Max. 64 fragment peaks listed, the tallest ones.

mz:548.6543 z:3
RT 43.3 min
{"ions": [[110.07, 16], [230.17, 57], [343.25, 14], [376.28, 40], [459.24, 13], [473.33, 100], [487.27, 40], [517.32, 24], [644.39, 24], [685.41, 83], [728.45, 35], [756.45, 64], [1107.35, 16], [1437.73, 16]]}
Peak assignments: 376.28 -> y1 +K[TMT6plex]; 473.33 -> y2 +P; 644.39 -> y4 +GN; 343.25 -> b1 +[TMT6plex]-L; 517.32 -> b3 +SS; 685.41 -> b5 +PA; 756.45 -> b6 +A; 728.45 -> a6; 230.17 -> cleaved tag
Proposed peptide: [TMT6plex]-LSSPAAIMGNPK[TMT6plex] 99%
Mods: a TMT 6/10/11-plex tag on the N-terminus and a TMT 6/10/11-plex tag on K12; Elemental formula: C67[13C]8H128N16[15N]2O20S; Monoisotopic mass: 1642.9482 Da; Precursor mass error: -4.3 ppm; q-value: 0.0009; Precursor neutral mass: 1642.941 Da; Cleavage: one end was not made by the enzyme

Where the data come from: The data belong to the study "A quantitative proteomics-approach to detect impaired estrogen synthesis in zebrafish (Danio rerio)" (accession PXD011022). The sample was sourced from Danio rerio. Recorded for this sample: material: liver; time: 21 days exposure. The digesting enzyme was trypsin. Analysis was carried out on Q Exactive.